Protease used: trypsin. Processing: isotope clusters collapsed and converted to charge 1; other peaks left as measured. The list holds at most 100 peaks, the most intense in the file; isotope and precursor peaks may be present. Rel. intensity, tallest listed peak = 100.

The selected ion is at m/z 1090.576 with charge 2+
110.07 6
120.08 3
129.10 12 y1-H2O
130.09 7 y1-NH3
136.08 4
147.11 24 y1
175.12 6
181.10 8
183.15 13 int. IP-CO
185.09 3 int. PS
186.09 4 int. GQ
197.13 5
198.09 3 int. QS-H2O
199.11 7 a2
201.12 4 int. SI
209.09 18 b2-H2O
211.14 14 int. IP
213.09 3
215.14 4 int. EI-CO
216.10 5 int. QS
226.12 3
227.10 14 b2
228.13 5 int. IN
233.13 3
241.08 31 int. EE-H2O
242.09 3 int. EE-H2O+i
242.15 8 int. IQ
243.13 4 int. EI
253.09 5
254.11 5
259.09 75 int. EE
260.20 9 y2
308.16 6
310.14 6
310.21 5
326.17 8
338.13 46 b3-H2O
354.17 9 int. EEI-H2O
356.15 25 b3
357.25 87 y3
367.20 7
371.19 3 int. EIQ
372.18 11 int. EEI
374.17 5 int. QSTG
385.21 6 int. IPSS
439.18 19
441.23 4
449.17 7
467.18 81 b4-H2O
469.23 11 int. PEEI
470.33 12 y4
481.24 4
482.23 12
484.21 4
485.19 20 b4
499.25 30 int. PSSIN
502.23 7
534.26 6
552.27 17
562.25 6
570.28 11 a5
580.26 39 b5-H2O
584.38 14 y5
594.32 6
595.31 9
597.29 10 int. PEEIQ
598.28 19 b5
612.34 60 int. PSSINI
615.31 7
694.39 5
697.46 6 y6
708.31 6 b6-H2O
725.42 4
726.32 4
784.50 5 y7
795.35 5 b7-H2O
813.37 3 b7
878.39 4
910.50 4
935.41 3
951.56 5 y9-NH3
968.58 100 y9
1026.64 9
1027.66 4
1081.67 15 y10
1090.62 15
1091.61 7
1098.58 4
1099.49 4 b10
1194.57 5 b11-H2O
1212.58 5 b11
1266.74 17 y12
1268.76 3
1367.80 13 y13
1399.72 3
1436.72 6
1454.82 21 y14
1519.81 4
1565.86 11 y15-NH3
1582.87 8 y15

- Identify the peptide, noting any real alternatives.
  #1 EPEEIQSTGQIPSSINIPLK (99%)

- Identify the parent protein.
  Rhodanese domain-containing protein CG4456 isoform X1 (LOC118268240, A0A9R0F789, Spodoptera frugiperda), residues 70 to 89; it is shared, with other genes numbering 1.

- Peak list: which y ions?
  y1, y2, y3, y4, y5, y6, y7, y9, y10, y12, y13, y14 and y15.

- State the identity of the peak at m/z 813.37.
  The peak at m/z 813.37 comes from b7, that is, the first 7 residues (EPEEIQS), charge 1+.